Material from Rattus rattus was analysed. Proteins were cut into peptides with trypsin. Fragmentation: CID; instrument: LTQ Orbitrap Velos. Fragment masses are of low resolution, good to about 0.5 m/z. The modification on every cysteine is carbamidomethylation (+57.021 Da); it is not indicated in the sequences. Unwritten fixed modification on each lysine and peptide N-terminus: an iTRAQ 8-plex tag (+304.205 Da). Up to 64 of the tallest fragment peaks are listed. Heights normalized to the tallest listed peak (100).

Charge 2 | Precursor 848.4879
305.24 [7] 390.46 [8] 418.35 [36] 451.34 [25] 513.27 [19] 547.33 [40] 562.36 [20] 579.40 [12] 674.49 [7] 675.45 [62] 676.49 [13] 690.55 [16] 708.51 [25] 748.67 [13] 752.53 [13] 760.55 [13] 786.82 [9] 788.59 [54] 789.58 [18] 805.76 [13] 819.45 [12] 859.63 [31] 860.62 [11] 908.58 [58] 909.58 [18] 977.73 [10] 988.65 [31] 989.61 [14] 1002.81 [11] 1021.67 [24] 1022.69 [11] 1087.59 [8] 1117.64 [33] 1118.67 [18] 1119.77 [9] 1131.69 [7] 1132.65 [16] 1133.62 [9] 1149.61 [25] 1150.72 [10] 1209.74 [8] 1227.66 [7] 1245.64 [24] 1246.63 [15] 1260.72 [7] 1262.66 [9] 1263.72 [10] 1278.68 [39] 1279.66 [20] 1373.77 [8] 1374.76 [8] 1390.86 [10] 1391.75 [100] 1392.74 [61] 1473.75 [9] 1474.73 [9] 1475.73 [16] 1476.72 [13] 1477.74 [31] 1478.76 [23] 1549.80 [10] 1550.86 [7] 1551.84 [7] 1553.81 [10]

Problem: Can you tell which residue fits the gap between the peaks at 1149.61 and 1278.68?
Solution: Observed 129.07, residue mass 129.04, matched to glutamate (E).

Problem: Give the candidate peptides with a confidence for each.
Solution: LEQIAEEQK
Confidence in the match: high, 99%

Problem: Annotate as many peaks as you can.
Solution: b3 at 675.45 | y5 at 908.58 | b4 at 788.59 | b2 at 547.33 | y8 at 1278.68 | b1 at 418.35 | b7 at 1117.64 | b6 at 988.65 | b5 at 859.63 | y7 at 1149.61 | y3 at 708.51 | y1 at 451.34 | y6 at 1021.67 | b8 at 1245.64 | y2-NH3 at 562.36 | y8 isotope at 1279.66 | y5 isotope at 909.58 | b7 isotope at 1118.67 | b4 isotope at 789.58 | y3-H2O at 690.55 | y7-NH3 at 1132.65 | b8 isotope at 1246.63 | b6 isotope at 989.61 | b3 isotope at 676.49 | a4 at 760.55 | y2 at 579.40 | y6 isotope at 1022.69 | b5 isotope at 860.62 | y7 isotope at 1150.72 | y7-NH3 isotope at 1133.62 | a1 at 390.46 | y8-H2O at 1260.72 | b8-H2O at 1227.66 | y7-H2O at 1131.69

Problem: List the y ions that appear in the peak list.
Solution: y1, y2, y3, y5, y6, y7 and y8.

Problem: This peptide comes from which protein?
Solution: RALY heterogeneous nuclear ribonucleoprotein (Raly, E9PTI6, Rattus norvegicus), residues 192 to 200.

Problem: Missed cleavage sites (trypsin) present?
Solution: None were missed.

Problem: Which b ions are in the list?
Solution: b1, b2, b3, b4, b5, b6, b7 and b8.